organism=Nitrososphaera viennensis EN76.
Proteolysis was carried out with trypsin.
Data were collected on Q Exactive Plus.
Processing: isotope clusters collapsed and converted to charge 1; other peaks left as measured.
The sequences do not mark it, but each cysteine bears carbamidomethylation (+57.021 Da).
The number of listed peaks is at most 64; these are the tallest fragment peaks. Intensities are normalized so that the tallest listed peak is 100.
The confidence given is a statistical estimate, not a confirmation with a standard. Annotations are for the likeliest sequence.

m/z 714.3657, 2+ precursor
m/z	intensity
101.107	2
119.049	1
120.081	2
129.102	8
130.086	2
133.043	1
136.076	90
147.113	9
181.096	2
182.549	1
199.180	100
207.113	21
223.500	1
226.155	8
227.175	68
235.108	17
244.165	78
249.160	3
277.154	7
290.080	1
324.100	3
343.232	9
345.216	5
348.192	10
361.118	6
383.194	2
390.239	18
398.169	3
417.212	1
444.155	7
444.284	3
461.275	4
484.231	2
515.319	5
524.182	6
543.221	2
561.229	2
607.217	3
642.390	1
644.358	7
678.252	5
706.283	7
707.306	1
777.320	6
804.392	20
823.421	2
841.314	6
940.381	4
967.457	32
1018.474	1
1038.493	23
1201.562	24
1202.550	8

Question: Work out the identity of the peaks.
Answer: 147.11 y1; 244.17 y2; 343.23 y3; 444.28 y4; 515.32 y5; 644.36 y6; 804.39 y7; 967.46 y8; 484.23 y8++; 1038.49 y9; 1201.56 y10; 227.18 b2; 390.24 b3; 461.28 b4; 129.10 y1-H2O; 130.09 y1-NH3; 226.16 y2-H2O; 199.18 a2; 207.11 YA-CO internal; 235.11 YA internal; 249.16 LY-CO internal; 277.15 LY internal; 290.08 CE internal; 324.10 YC internal; 348.19 LYA internal; 361.12 CEA internal; 398.17 YAY internal; 524.18 AYCE internal; 101.11 Imm-K; 133.04 Imm-C(cam); 136.08 Imm-Y

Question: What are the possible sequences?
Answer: {"LLYAYCEATVPK": "99%"}

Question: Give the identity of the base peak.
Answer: m/z 199.180 represents a2, namely the first 2 residues (LL), charge 1+, minus CO.